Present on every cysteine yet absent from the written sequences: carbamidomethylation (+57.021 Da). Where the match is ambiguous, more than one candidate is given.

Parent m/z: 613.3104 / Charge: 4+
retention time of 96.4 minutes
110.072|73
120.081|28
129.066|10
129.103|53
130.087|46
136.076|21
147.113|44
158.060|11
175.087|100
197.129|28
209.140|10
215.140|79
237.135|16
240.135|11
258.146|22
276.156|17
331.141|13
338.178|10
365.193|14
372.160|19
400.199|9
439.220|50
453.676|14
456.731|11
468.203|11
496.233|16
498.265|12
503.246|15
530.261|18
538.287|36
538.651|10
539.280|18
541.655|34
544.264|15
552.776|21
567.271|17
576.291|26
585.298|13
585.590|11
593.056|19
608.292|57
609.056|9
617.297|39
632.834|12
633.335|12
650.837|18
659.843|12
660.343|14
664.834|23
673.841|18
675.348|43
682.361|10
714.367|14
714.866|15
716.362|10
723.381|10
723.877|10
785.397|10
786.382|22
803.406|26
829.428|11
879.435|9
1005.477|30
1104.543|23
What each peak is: 147.113 (y1 +K); 276.156 (y2 +E); 439.220 (y3 +Y); 538.287 (y4 +V); 675.348 (y5 +H); 338.178 (y5++); 803.406 (y6 +Q); 1005.477 (y7 +W(ox)); 503.246 (y7++); 1104.543 (y8 +V); 552.776 (y8++); 498.265 (y12+++); 617.297 (b10++); 673.841 (b11++ +I); 723.381 (b12++ +V); 129.103 (y1-H2O); 130.087 (y1-NH3); 258.146 (y2-H2O); 785.397 (y6-H2O); 786.382 (y6-NH3); 372.160 (b3-H2O); 544.264 (b8-H2O++); 608.292 (b10-H2O++); 664.834 (b11-H2O++); 714.367 (b12-H2O++); 714.866 (b12-NH3++); 879.435 (b14-H2O++); 215.140 (a2); 609.056 (precursor-NH3++++); 129.066 (int AG); 209.140 (int HV-CO); 237.135 (int HV); 331.141 (int W(ox)Q); 365.193 (int QHV); 400.199 (int HVY); 468.203 (int W(ox)QH); 567.271 (int VW(ox)QH); 110.072 (H immonium); 120.081 (F immonium); 136.076 (Y immonium); 723.877 (b12++ isotope)
Interpretation: EIM(ox)QHRFFAGIVW(ox)QHVYEK, 90%
Error: +5.0 ppm | Cleavages seen: 10 of 18 | Taxon: Homo sapiens | Measured neutral mass: 2449.212 Da | Stretches of unproven order: E1-F7, F8-G10

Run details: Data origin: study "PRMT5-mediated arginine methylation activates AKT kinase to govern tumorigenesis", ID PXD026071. Sample source (organism): Homo sapiens. The sample: strain: HEK293T; material: cells; genotype: HA-AKT1 overexpression; time: 48 h post transfection; extract: HA immunoprecipitation, AKT1 gel band. Peptides were produced with trypsin as the protease. Acquired on Orbitrap Fusion Lumos with HCD.